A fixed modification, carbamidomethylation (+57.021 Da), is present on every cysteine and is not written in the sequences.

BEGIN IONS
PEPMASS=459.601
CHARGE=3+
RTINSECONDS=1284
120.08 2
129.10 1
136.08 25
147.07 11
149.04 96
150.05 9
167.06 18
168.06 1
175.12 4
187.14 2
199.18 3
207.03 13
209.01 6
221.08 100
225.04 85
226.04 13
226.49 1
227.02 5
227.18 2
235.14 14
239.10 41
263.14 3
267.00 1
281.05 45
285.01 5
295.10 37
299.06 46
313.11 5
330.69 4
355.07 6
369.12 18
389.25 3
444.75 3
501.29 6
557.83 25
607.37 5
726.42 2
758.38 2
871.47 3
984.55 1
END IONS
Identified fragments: 175.12 -> y1 +R, 389.25 -> y3 +IT, 330.69 -> y5(2+) +RD, 444.75 -> y7(2+) +LD, 501.29 -> y8(2+) +L, 557.83 -> y9(2+) +L, 607.37 -> y10(2+) +V, 263.14 -> b2 +YV, 758.38 -> y6-NH3, 871.47 -> y7-NH3, 984.55 -> y8-NH3, 235.14 -> a2, 136.08 -> immonium Y
Top candidate: YVLLLDRDITR - 90%
Modified residues: none
Calculated monoisotopic mass: 1375.7823 Da
Explained intensity: 15%
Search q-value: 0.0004
Protein: Protein SBE22 (SBE22, P38814)
Location: 544-554
Protein's organism: Saccharomyces cerevisiae
Observed mass: 1375.781 Da
Order not fixed by the main ion series: L5-D6, R7-D8, I9-T10

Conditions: The biological material was derived from Saccharomyces cerevisiae. Experimental condition: strain: W303 background; material: cell extract immunoprecipitate; time: mid S-phase; extract: IgG immunoprecipitation, gel lane cut into 40 slices. Enzyme used for proteolysis: trypsin. The experiment used Orbitrap Exploris 480 as its mass spectrometer.